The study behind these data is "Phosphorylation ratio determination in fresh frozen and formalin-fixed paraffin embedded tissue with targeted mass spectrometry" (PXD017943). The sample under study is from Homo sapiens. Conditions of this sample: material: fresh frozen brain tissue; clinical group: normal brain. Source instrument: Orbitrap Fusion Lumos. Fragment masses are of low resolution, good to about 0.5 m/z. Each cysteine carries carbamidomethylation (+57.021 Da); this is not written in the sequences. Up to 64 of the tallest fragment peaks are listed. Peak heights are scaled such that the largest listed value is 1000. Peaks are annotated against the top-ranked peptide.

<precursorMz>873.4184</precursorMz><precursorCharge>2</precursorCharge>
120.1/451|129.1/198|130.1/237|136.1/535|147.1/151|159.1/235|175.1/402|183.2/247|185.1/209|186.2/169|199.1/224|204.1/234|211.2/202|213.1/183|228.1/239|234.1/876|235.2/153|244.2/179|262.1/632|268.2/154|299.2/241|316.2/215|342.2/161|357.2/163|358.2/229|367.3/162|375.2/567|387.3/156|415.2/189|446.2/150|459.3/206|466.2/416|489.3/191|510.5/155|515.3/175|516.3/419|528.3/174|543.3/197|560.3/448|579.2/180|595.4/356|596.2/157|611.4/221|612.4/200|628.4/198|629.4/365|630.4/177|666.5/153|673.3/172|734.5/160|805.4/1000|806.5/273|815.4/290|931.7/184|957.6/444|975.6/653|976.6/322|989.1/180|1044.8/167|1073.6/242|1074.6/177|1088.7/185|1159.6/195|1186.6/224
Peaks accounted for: 175.1 [y1], 466.2 [y3], 595.4 [y4], 805.4 [y6], 1073.6 [y8], 1186.6 [y9], 629.4 [y10^2+], 262.1 [b2], 375.2 [b3], 489.3 [b4], 560.3 [b5], 673.3 [b6], 975.6 [y8-98], 1088.7 [y9-98], 1159.6 [y10-98], 357.2 [b3-18], 358.2 [b3-17], 543.3 [b5-17], 234.1 [a2], 120.1 [Imm-F], 136.1 [Imm-Y], 596.2 [y4 13C], 806.5 [y6 13C], 976.6 [y8-98 13C], 1074.6 [y8 13C]
Top candidate: NFLNALTS(ph)PIEYQR
ID confidence: 95%
Modified residues: phosphorylation on S8 | Chemical formula: C75H117N20O26P | Theoretical neutral mass: 1744.8186 Da | Precursor error: +2.1 ppm | Backbone bonds with an ion: 9 of 13 | Protein match: Triple functional domain protein (TRIO, O75962) | Position in protein: 2275-2288 | Protein's organism: Homo sapiens | Measured neutral mass: 1744.822 Da